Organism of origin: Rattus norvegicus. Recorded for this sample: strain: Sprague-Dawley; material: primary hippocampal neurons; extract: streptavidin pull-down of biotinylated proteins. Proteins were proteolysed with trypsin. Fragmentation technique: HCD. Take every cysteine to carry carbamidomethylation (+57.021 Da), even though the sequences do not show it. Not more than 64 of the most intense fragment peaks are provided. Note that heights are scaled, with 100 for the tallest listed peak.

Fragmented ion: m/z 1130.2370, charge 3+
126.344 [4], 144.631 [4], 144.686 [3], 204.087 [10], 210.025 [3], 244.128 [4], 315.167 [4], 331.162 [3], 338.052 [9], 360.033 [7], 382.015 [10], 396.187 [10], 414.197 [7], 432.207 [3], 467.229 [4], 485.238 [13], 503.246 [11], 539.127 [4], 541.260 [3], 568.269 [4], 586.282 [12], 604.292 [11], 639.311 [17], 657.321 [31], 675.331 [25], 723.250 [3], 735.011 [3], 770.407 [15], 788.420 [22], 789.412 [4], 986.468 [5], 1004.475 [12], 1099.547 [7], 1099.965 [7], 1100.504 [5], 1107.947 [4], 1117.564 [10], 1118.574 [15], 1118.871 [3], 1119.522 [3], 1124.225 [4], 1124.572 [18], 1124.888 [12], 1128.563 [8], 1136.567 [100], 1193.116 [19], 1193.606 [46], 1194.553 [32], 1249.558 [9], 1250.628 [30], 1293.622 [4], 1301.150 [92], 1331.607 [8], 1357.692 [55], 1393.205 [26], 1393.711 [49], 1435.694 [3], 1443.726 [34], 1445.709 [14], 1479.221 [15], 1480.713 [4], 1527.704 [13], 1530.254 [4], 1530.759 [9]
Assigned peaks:
1136.567: y22++
1193.116: y23++ +I
1250.628: y24++ +D
1301.150: y25++ +T
1357.692: y26++ +I
1393.205: y27++ +A
1443.726: y28++ +T
1479.221: y29++ +A
244.128: b3 +SGV
331.162: b4 +S
432.207: b5 +T
503.246: b6 +A
604.292: b7 +T
675.331: b8 +A
788.420: b9 +I
1004.475: b11 +TD
1117.564: b12 +I
1128.563: y9-H2O
414.197: b5-H2O
485.238: b6-H2O
586.282: b7-H2O
657.321: b8-H2O
770.407: b9-H2O
986.468: b11-H2O
1099.547: b12-H2O
1124.225: prec-H2O+++
1124.572: prec-NH3+++
1393.711: y27++ M+1
Match: SGVSTATAITDIPSGNLAGSGEAGKLEEVMQELR
Confidence: fairly confident
Monoisotopic mass: 3387.6828 Da
Precursor mass error: +1.9 ppm
Protein: Coronin (Coro1b, G3V940)
Observed mass: 3387.689 Da
Order not fixed by the main ion series: S1-V3, P13-R34